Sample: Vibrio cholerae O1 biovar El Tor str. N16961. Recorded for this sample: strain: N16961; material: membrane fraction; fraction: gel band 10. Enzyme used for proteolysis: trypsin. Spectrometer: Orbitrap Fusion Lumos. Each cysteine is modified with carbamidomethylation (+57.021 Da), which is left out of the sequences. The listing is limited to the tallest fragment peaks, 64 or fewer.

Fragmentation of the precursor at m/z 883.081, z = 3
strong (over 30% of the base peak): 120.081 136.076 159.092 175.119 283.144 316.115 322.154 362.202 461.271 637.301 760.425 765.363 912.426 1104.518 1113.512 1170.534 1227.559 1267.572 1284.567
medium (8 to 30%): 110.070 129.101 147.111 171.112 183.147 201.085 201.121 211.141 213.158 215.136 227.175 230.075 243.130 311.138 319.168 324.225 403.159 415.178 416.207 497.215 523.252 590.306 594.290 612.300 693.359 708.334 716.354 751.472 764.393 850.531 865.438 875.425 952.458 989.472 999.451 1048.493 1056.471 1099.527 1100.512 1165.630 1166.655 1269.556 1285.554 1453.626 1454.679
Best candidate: IECLELDNLM[Oxidation]ETAFSTAVAANYR (prob. 0.90)
Chemical formula: C113H179N29O40S2
Explained intensity: 26%
Bonds covered: 12 of 22
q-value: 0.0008
Species: Vibrio cholerae
Order not shown by the fragments: L4-L9, M10-A13, A20-Y22
Marked peaks:
* 175.119 = y1
* 523.252 = y4
* 594.290 = y5
* 693.359 = y6
* 764.393 = y7
* 865.438 = y8
* 952.458 = y9
* 1099.527 = y10
* 1267.572 = y22^2
* 243.130 = b2
* 403.159 = b3
* 1100.512 = b9
* 215.136 = a2
* 120.081 = imm. F
* 136.076 = imm. Y